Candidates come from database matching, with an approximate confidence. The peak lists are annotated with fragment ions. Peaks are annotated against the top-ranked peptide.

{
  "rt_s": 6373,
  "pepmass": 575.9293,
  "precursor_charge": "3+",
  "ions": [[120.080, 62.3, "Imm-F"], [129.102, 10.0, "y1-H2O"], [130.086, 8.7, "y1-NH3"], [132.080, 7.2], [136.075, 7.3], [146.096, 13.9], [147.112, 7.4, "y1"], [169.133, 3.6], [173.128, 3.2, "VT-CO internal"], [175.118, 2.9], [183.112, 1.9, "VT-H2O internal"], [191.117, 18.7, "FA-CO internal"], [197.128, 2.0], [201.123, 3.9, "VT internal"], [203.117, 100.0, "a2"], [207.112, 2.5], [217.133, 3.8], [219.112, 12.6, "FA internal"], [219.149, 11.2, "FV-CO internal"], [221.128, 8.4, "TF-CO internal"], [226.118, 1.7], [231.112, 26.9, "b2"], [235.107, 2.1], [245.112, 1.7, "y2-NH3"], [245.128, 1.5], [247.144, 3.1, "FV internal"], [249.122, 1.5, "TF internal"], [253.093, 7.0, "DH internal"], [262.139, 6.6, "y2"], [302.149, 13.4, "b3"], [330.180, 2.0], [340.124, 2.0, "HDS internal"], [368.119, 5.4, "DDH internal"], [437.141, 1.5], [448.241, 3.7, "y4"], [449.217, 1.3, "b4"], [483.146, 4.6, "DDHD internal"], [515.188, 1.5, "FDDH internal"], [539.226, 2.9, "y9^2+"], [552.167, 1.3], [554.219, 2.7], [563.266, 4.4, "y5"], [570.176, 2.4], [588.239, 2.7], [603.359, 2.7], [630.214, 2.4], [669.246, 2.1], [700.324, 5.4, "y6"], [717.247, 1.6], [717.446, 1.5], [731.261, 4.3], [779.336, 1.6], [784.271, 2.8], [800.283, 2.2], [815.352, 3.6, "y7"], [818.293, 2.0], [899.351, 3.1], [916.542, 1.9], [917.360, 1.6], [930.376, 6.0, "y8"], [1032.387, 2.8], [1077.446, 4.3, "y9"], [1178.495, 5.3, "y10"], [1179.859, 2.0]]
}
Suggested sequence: (+26)-GFAFVTFDDHDSVDK
Probability correct: 85%
Competing matches: anything else (15%)
PTMs: an acetaldehyde adduct on the N-terminus | Monoisotopic mass: 1724.7682 Da | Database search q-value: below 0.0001 | Precursor neutral mass: 1724.766 Da

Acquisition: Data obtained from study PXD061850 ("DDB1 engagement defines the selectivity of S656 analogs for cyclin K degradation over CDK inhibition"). The material is from Homo sapiens. Sample details: strain: OCI-AML5; material: cells. Digestion protease: trypsin. Mass spectrometer Q Exactive HF, fragmentation HCD.